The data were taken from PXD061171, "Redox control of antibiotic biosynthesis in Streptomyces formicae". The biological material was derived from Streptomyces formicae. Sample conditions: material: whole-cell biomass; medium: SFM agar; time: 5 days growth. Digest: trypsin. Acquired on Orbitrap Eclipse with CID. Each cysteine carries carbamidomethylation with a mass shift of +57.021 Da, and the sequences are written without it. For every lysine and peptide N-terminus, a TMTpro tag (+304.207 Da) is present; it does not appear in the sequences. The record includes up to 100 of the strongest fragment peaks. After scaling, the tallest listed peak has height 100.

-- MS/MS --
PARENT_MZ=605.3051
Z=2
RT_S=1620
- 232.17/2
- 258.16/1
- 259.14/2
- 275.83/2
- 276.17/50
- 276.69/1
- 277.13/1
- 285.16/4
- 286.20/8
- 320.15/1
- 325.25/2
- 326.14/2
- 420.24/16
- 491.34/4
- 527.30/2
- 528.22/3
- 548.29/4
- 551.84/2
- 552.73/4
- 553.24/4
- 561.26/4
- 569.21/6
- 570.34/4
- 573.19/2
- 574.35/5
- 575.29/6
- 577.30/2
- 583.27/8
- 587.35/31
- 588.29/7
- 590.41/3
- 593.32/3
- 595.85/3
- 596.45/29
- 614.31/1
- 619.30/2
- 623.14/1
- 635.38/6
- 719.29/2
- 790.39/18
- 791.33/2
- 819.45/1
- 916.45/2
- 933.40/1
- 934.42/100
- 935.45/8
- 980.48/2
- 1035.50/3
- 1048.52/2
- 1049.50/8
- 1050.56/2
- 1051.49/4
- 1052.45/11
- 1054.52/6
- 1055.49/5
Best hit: DAGSPSDTR, 0.99
PTMs: only the fixed ones; Elemental formula: C42[13C]7H81N13[15N]2O20; Error: -0.1 ppm; Matched intensity: 49%; Cleavages seen: 6 of 8; Neutral mass: 1208.596 Da; Stretches of unproven order: A2-G3, P5-S6
Assigned peaks: y2 at 276.17, y5 at 575.29, y8 at 790.39, b1 at 420.24, b3 at 548.29, b6 at 819.45, b7 at 934.42, b8 at 1035.50, y2-H2O at 258.16, y2-NH3 at 259.14, b7-H2O at 916.45